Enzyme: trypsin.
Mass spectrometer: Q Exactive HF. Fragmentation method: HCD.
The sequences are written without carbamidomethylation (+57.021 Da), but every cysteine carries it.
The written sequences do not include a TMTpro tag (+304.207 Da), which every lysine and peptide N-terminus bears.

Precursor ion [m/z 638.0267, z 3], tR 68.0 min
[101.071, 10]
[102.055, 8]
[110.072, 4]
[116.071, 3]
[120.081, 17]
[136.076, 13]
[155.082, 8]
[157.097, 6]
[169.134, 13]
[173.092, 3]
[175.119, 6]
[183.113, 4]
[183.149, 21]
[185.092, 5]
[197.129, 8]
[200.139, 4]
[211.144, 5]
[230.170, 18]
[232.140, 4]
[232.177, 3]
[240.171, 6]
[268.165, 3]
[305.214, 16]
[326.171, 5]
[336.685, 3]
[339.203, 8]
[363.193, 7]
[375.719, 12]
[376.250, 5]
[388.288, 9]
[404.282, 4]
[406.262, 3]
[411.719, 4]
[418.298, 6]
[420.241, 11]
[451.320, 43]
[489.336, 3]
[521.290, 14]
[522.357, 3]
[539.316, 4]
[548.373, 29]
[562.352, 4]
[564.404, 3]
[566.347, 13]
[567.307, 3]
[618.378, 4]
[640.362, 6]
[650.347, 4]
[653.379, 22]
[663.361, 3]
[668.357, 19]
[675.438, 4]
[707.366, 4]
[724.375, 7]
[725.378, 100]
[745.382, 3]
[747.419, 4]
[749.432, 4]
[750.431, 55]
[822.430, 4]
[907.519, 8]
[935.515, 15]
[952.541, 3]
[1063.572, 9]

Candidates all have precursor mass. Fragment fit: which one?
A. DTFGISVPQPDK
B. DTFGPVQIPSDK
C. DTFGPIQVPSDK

Which one? C, DTFGPIQVPSDK. Per candidate, the matched b and y ions number 6 for A, 10 for B and 12 for C.

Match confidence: 99%
Matched peaks: imm. Q (101.071), imm. F (120.081), GP internal (155.082), PS-CO internal (157.097), VP-CO internal (169.134), PI-CO internal (183.149), PS internal (185.092), VP internal (197.129), PI internal (211.144), GPI internal (268.165), intact tag (305.214), PIQ internal (339.203), y4++ (375.719), b1 (420.241), y1 (451.320), b2 (521.290), y2 (566.347), a3 (640.362), b3-H2O (650.347), y3 (653.379), b3 (668.357), b4-H2O (707.366), b4 (725.378), y4 (750.431), b5 (822.430), a6 (907.519), b6 (935.515), b7 (1063.572)